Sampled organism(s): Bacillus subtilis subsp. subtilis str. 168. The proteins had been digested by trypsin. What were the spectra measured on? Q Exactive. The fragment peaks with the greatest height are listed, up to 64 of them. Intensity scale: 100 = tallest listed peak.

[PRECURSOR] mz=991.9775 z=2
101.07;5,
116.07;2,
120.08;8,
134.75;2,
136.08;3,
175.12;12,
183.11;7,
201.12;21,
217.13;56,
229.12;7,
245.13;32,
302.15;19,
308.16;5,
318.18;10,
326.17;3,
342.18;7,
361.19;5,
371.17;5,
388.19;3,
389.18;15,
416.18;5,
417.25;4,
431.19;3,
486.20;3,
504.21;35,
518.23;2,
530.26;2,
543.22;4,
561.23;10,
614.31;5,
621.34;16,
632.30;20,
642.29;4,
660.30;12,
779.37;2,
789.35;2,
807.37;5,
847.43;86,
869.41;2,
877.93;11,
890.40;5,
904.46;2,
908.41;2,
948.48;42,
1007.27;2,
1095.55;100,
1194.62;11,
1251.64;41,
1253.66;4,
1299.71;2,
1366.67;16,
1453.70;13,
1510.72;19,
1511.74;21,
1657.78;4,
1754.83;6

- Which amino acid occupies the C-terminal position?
  Arginine [R].

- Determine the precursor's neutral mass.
  M = (m/z − 1.00728) × 2 = 1981.940 Da.

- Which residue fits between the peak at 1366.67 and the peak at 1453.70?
  That is a gap of 87.03, so it matches serine (S) (residue mass 87.03).

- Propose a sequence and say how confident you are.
  1. EVPFGSDGVFTPEGFVE[+14.0157]R (0.90)

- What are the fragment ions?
  1095.55 y9 | 847.43 y7 | 217.13 internal PF-CO | 948.48 y8 | 1251.64 y11 | 504.21 internal PFGSD | 245.13 internal PF | 201.12 a2 | 302.15 internal PFG | 1510.72 y14 | 1366.67 y12 | 621.34 y5 | 389.18 internal PFGS | 1453.70 y13 | 175.12 y1 | 877.93 y16++ | 1194.62 y10 | 318.18 y2 | 561.23 internal PFGSDG | 120.08 imm(F) | 229.12 b2 | 1754.83 y16 | 308.16 b3-H2O | 417.25 y3 | 1657.78 y15 | 326.17 b3 | 431.19 internal PEGF | 789.35 b8 | 530.26 b5 | 869.41 y16-NH3++

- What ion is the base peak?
  The signal at m/z 1095.55 corresponds to y9, namely the last 9 residues (FTPEGFVER), charge 1+.

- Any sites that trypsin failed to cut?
  There are none.

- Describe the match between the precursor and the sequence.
  -0.9 ppm, based on a calculated m/z of 991.9784.

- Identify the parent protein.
  Methionine--tRNA ligase (metG, P37465), residues 341 to 358.